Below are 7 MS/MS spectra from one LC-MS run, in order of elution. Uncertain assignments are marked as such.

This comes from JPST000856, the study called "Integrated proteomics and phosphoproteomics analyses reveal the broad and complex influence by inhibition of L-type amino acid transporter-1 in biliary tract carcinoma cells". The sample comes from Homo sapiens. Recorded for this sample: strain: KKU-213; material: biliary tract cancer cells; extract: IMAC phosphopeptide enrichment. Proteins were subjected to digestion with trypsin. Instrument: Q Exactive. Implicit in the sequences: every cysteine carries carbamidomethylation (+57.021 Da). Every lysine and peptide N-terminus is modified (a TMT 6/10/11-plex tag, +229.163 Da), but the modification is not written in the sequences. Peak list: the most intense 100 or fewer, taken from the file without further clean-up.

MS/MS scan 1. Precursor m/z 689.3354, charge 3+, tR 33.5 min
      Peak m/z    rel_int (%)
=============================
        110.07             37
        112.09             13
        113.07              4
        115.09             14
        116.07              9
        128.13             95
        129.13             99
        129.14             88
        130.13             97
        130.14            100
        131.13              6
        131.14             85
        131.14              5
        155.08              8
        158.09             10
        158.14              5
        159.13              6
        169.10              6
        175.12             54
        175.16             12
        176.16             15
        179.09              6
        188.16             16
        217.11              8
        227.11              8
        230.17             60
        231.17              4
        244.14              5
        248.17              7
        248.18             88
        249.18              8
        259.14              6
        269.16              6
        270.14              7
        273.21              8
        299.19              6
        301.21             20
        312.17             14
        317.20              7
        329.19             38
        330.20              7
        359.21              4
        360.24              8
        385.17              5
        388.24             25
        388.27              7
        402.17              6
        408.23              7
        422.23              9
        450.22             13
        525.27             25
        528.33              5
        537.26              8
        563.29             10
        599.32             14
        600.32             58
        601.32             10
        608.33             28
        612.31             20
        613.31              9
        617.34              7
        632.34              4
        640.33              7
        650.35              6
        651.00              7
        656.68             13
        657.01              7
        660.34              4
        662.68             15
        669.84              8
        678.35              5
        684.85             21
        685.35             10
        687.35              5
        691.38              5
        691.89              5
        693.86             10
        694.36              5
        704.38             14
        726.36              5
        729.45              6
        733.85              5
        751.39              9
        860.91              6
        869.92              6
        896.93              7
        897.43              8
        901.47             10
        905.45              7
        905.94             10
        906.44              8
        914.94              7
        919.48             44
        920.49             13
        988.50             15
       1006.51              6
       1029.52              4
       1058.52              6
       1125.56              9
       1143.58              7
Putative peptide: ASPDSRHS(ph)PATISSSTR [confident]
Modifications: phosphorylation on S8
Mass error: +2.5 ppm
Measured neutral mass: 2064.984 Da
Explained peaks:
- 175.12: y1
- 537.26: y5
- 650.35: y6
- 751.39: y7
- 919.48: y9
- 733.85: y13++
- 301.21: b1
- 388.24: b2
- 600.32: b4
- 687.35: b5
- 422.23: b6++
- 158.09: y1-NH3
- 259.14: y2-NH3
- 217.11: y4-NH3++
- 632.34: y6-H2O
- 901.47: y9-H2O
- 988.50: y10-H3PO4
- 1125.56: y11-H3PO4
- 563.29: y11-H3PO4++
- 684.85: y13-H3PO4++
- 525.27: b8-H3PO4++
- 273.21: a1
- 360.24: a2
- 656.68: prec-H3PO4+++
- 270.14: internal PAT
- 110.07: imm. H
- 112.09: imm. R-NH3
- 230.17: intact tag
- 128.13: reporter ion
- 129.13: reporter ion
- 129.14: reporter ion
- 130.13: reporter ion
- 130.14: reporter ion
- 131.13: reporter ion
- 131.14: reporter ion
- 131.14: reporter ion
- 231.17: intact tag isotope
- 601.32: b4 isotope
- 657.01: prec-H3PO4+++ isotope
- 685.35: y13-H3PO4++ isotope
- 920.49: y9 isotope

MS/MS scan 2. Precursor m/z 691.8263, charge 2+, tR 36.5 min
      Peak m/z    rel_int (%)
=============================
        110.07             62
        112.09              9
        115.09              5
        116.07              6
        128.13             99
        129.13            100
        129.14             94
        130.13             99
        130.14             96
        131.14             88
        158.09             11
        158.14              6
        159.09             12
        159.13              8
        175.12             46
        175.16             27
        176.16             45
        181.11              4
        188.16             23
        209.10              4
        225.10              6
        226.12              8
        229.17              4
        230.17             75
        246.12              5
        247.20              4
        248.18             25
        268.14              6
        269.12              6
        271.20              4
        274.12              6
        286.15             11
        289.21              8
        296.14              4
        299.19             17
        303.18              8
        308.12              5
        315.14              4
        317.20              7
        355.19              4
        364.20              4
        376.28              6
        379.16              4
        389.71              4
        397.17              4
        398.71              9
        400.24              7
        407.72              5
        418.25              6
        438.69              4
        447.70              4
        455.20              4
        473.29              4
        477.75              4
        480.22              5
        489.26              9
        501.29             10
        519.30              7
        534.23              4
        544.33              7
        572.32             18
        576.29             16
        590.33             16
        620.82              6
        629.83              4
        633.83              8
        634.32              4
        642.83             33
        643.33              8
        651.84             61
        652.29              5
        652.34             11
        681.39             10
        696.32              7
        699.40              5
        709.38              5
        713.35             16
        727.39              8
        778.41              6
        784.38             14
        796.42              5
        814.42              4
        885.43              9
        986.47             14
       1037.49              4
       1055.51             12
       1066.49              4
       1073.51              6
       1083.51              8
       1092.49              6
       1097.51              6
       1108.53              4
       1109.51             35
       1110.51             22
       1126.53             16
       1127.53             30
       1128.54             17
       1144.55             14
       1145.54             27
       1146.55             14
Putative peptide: S(ph)TTAHSWQR [fairly confident]
Modifications: phosphorylation on S1
Mass error: +2.7 ppm
Measured neutral mass: 1381.638 Da
Explained peaks:
- 175.12: y1
- 303.18: y2
- 489.26: y3
- 576.29: y4
- 713.35: y5
- 784.38: y6
- 885.43: y7
- 986.47: y8
- 397.17: b1
- 447.70: b6++
- 158.09: y1-NH3
- 286.15: y2-NH3
- 696.32: y5-NH3
- 400.24: b2-H3PO4
- 501.29: b3-H3PO4
- 572.32: b4-H3PO4
- 652.29: b4-H2O
- 709.38: b5-H3PO4
- 355.19: b5-H3PO4++
- 796.42: b6-H3PO4
- 398.71: b6-H3PO4++
- 438.69: b6-H2O++
- 642.83: prec-H3PO4++
- 296.14: internal AHS
- 110.07: imm. H
- 112.09: imm. R-NH3
- 159.09: imm. W
- 230.17: intact tag
- 128.13: reporter ion
- 129.13: reporter ion
- 129.14: reporter ion
- 130.13: reporter ion
- 130.14: reporter ion
- 131.14: reporter ion
- 643.33: prec-H3PO4++ isotope

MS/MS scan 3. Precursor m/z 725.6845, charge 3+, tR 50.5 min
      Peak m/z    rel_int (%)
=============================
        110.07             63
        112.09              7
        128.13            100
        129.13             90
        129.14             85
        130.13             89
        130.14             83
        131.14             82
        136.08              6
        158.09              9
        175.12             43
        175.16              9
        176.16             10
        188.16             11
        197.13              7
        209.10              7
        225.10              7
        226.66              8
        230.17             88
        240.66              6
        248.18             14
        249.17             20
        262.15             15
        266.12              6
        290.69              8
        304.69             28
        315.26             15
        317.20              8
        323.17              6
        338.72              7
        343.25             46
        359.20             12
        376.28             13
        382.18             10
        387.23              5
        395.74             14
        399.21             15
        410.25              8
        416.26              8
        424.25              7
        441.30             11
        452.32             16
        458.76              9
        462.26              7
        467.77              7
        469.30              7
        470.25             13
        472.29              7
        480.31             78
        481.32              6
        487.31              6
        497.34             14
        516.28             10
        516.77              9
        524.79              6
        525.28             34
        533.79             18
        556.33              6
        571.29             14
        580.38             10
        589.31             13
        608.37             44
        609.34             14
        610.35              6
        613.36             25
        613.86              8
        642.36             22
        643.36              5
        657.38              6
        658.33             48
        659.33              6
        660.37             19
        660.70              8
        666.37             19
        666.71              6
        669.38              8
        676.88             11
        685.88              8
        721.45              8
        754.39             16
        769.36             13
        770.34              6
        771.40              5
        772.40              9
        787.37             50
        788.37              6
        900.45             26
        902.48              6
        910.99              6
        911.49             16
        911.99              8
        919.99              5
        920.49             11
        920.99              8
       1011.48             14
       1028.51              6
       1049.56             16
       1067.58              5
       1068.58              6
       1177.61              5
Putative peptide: LHQLS(ph)GSDQLESTAHSR [confident]
Modifications: phosphorylation on S5
Mass error: -0.2 ppm
Measured neutral mass: 2174.032 Da
Explained peaks:
- 175.12: y1
- 262.15: y2
- 399.21: y3
- 470.25: y4
- 571.29: y5
- 658.33: y6
- 787.37: y7
- 900.45: y8
- 1028.51: y9
- 343.25: b1
- 480.31: b2
- 240.66: b2++
- 608.37: b3
- 304.69: b3++
- 721.45: b4
- 158.09: y1-NH3
- 382.18: y3-NH3
- 769.36: y7-H2O
- 770.34: y7-NH3
- 1011.48: y9-NH3
- 395.74: b5-H3PO4++
- 424.25: b6-H3PO4++
- 467.77: b7-H3PO4++
- 1049.56: b8-H3PO4
- 525.28: b8-H3PO4++
- 1177.61: b9-H3PO4
- 589.31: b9-H3PO4++
- 315.26: a1
- 452.32: a2
- 580.38: a3
- 209.10: internal AH
- 225.10: internal HS
- 266.12: internal HQ
- 110.07: imm. H
- 112.09: imm. R-NH3
- 230.17: intact tag
- 128.13: reporter ion
- 129.13: reporter ion
- 129.14: reporter ion
- 130.13: reporter ion
- 130.14: reporter ion
- 131.14: reporter ion
- 481.32: b2 isotope
- 659.33: y6 isotope
- 788.37: y7 isotope

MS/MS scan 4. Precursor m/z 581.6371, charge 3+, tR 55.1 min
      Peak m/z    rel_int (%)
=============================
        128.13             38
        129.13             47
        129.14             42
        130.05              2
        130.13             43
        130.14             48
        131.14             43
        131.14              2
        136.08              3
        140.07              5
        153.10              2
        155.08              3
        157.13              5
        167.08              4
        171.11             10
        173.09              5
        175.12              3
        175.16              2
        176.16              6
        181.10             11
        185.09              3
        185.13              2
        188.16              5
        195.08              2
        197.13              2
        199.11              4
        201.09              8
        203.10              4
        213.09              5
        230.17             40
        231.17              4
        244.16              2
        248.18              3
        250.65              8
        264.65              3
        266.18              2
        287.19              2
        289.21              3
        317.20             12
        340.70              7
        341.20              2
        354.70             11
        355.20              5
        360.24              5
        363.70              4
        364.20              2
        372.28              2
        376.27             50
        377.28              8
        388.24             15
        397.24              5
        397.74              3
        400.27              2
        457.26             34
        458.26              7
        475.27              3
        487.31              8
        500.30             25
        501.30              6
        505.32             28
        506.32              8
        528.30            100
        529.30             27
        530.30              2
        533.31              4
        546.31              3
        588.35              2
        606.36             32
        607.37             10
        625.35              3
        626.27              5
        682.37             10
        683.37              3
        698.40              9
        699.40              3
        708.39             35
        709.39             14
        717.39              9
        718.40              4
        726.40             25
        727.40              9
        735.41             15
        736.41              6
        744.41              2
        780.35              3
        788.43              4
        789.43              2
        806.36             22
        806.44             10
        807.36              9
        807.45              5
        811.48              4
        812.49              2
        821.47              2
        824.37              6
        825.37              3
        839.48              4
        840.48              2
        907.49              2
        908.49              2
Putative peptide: SAS(ph)APTLAETEK [confident]
Modifications: phosphorylation on S3
Mass error: -0.6 ppm
Measured neutral mass: 1741.889 Da
Explained peaks:
- 376.27: y1
- 505.32: y2
- 606.36: y3
- 735.41: y4
- 806.44: y5
- 317.20: b1
- 388.24: b2
- 626.27: b4
- 824.37: b6
- 487.31: y2-H2O
- 244.16: y2-H2O++
- 588.35: y3-H2O
- 717.39: y4-H2O
- 788.43: y5-H2O
- 457.26: b3-H3PO4
- 528.30: b4-H3PO4
- 625.35: b5-H3PO4
- 726.40: b6-H3PO4
- 806.36: b6-H2O
- 839.48: b7-H3PO4
- 289.21: a1
- 360.24: a2
- 157.13: internal LA-CO
- 171.11: internal PT-CO
- 173.09: internal AE-CO
- 181.10: internal PT-H2O
- 185.13: internal LA
- 199.11: internal PT
- 201.09: internal AE
- 230.17: intact tag
- 128.13: reporter ion
- 129.13: reporter ion
- 129.14: reporter ion
- 130.13: reporter ion
- 130.14: reporter ion
- 131.14: reporter ion
- 131.14: reporter ion
- 231.17: intact tag isotope
- 377.28: y1 isotope
- 458.26: b3-H3PO4 isotope
- 506.32: y2 isotope
- 529.30: b4-H3PO4 isotope
- 530.30: b4-H3PO4 2nd isotope
- 607.37: y3 isotope
- 718.40: y4-H2O isotope
- 727.40: b6-H3PO4 isotope
- 736.41: y4 isotope
- 789.43: y5-H2O isotope
- 807.36: b6-H2O isotope
- 807.45: y5 isotope
- 825.37: b6 isotope
- 840.48: b7-H3PO4 isotope

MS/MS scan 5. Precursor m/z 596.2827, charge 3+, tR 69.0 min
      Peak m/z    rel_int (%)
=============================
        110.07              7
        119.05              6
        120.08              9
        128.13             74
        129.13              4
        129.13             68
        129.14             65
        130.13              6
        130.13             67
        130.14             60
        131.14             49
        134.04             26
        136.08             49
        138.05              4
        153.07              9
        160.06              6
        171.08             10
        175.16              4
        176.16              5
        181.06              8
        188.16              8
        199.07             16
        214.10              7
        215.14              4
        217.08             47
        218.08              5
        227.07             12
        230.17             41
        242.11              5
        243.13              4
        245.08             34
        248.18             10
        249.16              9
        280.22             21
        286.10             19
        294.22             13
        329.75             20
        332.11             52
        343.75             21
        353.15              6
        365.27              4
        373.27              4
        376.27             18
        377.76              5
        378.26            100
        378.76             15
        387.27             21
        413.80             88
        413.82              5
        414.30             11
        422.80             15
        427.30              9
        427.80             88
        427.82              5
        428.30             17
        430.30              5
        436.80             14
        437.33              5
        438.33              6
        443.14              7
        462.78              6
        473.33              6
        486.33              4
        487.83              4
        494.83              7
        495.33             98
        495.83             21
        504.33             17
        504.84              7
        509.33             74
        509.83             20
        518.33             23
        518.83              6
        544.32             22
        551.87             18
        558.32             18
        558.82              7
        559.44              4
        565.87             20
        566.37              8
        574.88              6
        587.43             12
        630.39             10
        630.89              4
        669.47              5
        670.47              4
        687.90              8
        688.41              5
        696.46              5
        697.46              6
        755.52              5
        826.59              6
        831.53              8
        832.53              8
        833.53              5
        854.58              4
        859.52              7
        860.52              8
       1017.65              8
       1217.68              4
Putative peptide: KVS(ph)VYLEDT(ph)D [confident]
Modifications: phosphorylation on S3 and phosphorylation on T9
Mass error: +1.0 ppm
Measured neutral mass: 1785.826 Da
Explained peaks:
- 134.04: y1
- 587.43: b1
- 294.22: b1++
- 343.75: b2++
- 558.32: b5++
- 217.08: y2-H3PO4
- 332.11: y3-H3PO4
- 669.47: b2-NH3
- 755.52: b3-H3PO4
- 378.26: b3-H3PO4++
- 854.58: b4-H3PO4
- 427.80: b4-H3PO4++
- 1017.65: b5-H3PO4
- 509.33: b5-H3PO4++
- 565.87: b6-H3PO4++
- 630.39: b7-H3PO4++
- 687.90: b8-H3PO4++
- 559.44: a1
- 215.14: internal LE-CO
- 227.07: internal ED-H2O
- 243.13: internal LE
- 245.08: internal ED
- 136.08: imm. Y
- 230.17: intact tag
- 128.13: reporter ion
- 129.13: reporter ion
- 129.13: reporter ion
- 129.14: reporter ion
- 130.13: reporter ion
- 130.13: reporter ion
- 130.14: reporter ion
- 131.14: reporter ion
- 218.08: y2-H3PO4 isotope
- 378.76: b3-H3PO4++ isotope
- 428.30: b4-H3PO4++ isotope
- 509.83: b5-H3PO4++ isotope
- 558.82: b5++ isotope
- 566.37: b6-H3PO4++ isotope
- 630.89: b7-H3PO4++ isotope
- 670.47: b2-NH3 isotope
- 688.41: b8-H3PO4++ isotope

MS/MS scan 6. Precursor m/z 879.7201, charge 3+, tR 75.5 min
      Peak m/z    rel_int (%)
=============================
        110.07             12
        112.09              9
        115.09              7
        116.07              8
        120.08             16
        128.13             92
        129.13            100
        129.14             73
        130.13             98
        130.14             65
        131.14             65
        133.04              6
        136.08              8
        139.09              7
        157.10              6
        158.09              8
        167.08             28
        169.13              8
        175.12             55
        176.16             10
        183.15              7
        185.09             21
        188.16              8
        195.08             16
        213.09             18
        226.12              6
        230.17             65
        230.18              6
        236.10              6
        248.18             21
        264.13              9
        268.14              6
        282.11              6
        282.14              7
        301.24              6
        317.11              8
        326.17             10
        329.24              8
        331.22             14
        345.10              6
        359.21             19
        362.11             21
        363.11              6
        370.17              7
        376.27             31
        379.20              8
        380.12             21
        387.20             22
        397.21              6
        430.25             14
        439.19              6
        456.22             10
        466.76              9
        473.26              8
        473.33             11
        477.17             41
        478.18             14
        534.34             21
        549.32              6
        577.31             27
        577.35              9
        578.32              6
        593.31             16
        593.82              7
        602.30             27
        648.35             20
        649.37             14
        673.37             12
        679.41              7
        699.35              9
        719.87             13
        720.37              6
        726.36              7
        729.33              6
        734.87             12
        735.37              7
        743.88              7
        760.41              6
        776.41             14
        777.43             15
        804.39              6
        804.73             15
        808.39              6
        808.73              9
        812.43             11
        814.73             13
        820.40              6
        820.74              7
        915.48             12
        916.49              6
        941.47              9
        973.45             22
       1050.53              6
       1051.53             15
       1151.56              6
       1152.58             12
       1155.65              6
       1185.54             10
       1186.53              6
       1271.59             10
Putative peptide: EAFAQRPSS(ph)APDLMCLS(ph)PDR [leaning]; else EAFAQRPS(ph)SAPDLMCLS(ph)PDR [doubtful]
Measured neutral mass: 2636.138 Da
Explained peaks, assuming the first:
- 175.12: y1
- 387.20: y3
- 359.21: b1
- 430.25: b2
- 577.31: b3
- 648.35: b4
- 776.41: b5
- 466.76: b6++
- 158.09: y1-NH3
- 370.17: y3-NH3
- 456.22: y4-H3PO4
- 729.33: y6-H3PO4
- 973.45: y8-H3PO4
- 1185.54: y10-H3PO4
- 915.48: b6-NH3
- 593.31: b9-H3PO4++
- 734.87: b12-H3PO4++
- 331.22: a1
- 549.32: a3
- 326.17: internal PDL
- 397.21: internal APDL
- 112.09: imm. R-NH3
- 120.08: imm. F
- 133.04: imm. C(cam)
- 230.17: intact tag
- 128.13: reporter ion
- 129.13: reporter ion
- 129.14: reporter ion
- 130.13: reporter ion
- 130.14: reporter ion
- 131.14: reporter ion
- 578.32: b3 isotope
- 593.82: b9-H3PO4++ isotope
- 735.37: b12-H3PO4++ isotope
- 916.49: b6-NH3 isotope
- 1186.53: y10-H3PO4 isotope

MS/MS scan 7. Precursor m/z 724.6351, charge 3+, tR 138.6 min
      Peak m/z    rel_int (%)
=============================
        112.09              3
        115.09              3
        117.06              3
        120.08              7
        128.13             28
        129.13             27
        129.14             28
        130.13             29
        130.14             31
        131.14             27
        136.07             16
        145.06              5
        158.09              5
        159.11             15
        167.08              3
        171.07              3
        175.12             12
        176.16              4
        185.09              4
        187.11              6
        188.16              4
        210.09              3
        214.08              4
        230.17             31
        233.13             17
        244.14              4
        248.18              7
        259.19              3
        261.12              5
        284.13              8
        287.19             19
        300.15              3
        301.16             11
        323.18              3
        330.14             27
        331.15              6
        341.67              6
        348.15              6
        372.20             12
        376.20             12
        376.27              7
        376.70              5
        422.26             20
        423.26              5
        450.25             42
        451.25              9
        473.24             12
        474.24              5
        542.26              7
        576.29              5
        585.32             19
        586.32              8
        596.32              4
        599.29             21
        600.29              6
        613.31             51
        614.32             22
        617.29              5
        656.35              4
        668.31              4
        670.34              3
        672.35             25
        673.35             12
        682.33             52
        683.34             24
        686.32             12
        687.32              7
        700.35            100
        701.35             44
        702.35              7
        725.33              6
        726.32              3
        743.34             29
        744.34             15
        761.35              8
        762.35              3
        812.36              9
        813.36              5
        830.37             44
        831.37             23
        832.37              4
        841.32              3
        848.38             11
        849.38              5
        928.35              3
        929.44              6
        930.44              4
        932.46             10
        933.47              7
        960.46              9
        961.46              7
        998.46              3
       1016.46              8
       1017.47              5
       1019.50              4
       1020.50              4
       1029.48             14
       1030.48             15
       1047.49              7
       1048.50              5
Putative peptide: GYYSPYSVS(ph)GSGSTAGS(ph)R [leaning]; else GYYSPYS(ph)VSGSGSTAGS(ph)R [doubtful]
Measured neutral mass: 2170.883 Da
Explained peaks, assuming the first:
- 175.12: y1
- 287.19: b1
- 450.25: b2
- 613.31: b3
- 700.35: b4
- 960.46: b6
- 1047.49: b7
- 158.09: y1-NH3
- 244.14: y2-H3PO4
- 301.16: y3-H3PO4
- 372.20: y4-H3PO4
- 473.24: y5-H3PO4
- 617.29: y7-H3PO4
- 761.35: y9-H3PO4
- 841.32: y9-H2O
- 928.35: y10-H3PO4
- 682.33: b4-H2O
- 1029.48: b7-H2O
- 259.19: a1
- 422.26: a2
- 585.32: a3
- 672.35: a4
- 932.46: a6
- 1019.50: a7
- 117.06: internal GS-CO
- 145.06: internal GS
- 159.11: internal SV-CO
- 167.08: internal SP-H2O
- 185.09: internal SP
- 187.11: internal SV
- 233.13: internal PY-CO
- 261.12: internal PY
- 330.14: internal YSP-H2O
- 348.15: internal YSP
- 112.09: imm. R-NH3
- 136.07: imm. Y
- 230.17: intact tag
- 128.13: reporter ion
- 129.13: reporter ion
- 129.14: reporter ion
- 130.13: reporter ion
- 130.14: reporter ion
- 131.14: reporter ion
- 331.15: internal YSP-H2O isotope
- 423.26: a2 isotope
- 451.25: b2 isotope
- 586.32: a3 isotope
- 614.32: b3 isotope
- 673.35: a4 isotope
- 683.34: b4-H2O isotope
- 701.35: b4 isotope
- 702.35: b4 2nd isotope
- 762.35: y9-H3PO4 isotope
- 933.47: a6 isotope
- 961.46: b6 isotope
- 1020.50: a7 isotope
- 1030.48: b7-H2O isotope
- 1048.50: b7 isotope